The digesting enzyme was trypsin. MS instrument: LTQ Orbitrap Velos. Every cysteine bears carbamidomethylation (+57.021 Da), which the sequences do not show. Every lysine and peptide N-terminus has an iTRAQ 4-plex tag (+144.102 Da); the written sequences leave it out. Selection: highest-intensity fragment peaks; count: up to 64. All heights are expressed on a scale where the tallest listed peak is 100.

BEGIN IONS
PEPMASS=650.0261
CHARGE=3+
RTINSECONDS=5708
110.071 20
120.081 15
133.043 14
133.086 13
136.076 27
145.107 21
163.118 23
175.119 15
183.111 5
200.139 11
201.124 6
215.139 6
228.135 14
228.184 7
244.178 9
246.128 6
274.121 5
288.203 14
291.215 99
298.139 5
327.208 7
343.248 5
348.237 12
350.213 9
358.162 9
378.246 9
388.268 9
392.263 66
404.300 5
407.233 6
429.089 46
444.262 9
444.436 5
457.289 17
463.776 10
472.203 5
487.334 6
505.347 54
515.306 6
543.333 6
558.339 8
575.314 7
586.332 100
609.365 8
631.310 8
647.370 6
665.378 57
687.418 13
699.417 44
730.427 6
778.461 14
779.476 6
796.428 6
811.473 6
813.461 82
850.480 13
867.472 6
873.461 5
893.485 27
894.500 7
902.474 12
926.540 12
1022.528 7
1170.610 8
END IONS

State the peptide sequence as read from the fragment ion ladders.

The precursor at m/z 650.0261 with charge 3+ has a neutral mass of 1947.056 Da.

y fragments, read from the C-terminus, starting with one water and one proton (19.018):
y1 291.215: +272.197 = K(+144.10)
y2 392.263: +101.048 = T
y3 505.347: +113.084 = L/I
y4 665.378: +160.031 = C(+57.02)
y5 778.461: +113.083 = L/I
y6 893.485: +115.024 = D
y7 1022.528: +129.043 = E
Gap between the last y ion and the whole peptide (MH+): 925.54 = an unresolved gap

b series, N-terminal residue first, counted from a proton (1.007):
b1 244.178: +243.171 = V with the terminal +144.10
b2 343.248: +99.070 = V
b3 457.289: +114.041 = N
b4 586.332: +129.043 = E
b5 699.417: +113.085 = L/I
b6 813.461: +114.044 = N
b7 926.540: +113.079 = L/I
b9 1170.610: +244.070 = a gap that could be D + E, or M(+15.99) + P

The matched sequence, VVNEINIEDLCLTK, has a theoretical mass of 1947.059 Da. Note that the steps do not separate L from I.

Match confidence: 99%
Matched peaks: b4 at 586.33, y1 at 291.22, b6 at 813.46, y2 at 392.26, y4 at 665.38, y3 at 505.35, b5 at 699.42, y6 at 893.49, whole tag at 145.11, b3 at 457.29, y5 at 778.46, imm(C(cam)) at 133.04, int IN at 228.14, b7 at 926.54, int IN-CO at 200.14, int IED at 358.16, b1 at 244.18, a4 at 558.34, b9 at 1170.61, y7 at 1022.53, y6 13C at 894.50, int LC-CO at 246.13, y5 13C at 779.48, y3-H2O at 487.33, b6-NH3 at 796.43, int LT at 215.14, y4-H2O at 647.37, int NIED at 472.20, b2 at 343.25, int LC at 274.12